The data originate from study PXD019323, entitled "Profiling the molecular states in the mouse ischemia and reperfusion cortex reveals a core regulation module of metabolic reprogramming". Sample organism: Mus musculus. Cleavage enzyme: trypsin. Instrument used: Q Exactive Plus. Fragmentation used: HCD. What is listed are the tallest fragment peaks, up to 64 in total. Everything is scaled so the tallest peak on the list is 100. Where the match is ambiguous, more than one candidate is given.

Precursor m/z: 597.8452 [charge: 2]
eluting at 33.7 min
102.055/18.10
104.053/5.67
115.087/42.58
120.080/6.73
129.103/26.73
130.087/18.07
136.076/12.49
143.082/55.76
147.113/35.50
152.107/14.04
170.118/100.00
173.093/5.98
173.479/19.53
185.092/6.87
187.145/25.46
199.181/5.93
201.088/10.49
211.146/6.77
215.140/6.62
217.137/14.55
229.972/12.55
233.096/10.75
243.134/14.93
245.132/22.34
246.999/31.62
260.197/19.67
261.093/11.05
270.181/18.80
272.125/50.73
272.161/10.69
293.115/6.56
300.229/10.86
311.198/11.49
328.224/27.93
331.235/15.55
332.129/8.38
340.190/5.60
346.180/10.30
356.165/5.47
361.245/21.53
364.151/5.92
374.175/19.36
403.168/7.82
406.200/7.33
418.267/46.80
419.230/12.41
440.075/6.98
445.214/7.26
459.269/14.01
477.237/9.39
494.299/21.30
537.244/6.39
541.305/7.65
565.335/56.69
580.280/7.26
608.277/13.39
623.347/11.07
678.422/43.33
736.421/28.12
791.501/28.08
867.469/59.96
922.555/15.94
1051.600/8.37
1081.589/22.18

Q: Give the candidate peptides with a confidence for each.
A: {"IK[hydroxyisobutyryl]MLEYALK": "probable, 90%"}

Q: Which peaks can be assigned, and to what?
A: y1 = 147.113, y2 = 260.197, y3 = 331.235, y4 = 494.299, y5 = 623.347, y6 = 736.421, y7 = 867.469, y8 = 1081.589, y8 2+ = 541.305, b2 = 328.224, b3 = 459.269, y1-H2O = 129.103, y1-NH3 = 130.087, b2-NH3 = 311.198, a2 = 300.229, MLE-H2O internal = 356.165, EYA internal = 364.151, MLE internal = 374.175, LEY internal = 406.200, LEYA internal = 477.237, immonium E = 102.055, immonium M = 104.053, immonium Y = 136.076

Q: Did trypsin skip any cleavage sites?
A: No, none.

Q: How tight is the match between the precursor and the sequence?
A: Against the calculated m/z of 597.8438, the error is +2.4 ppm.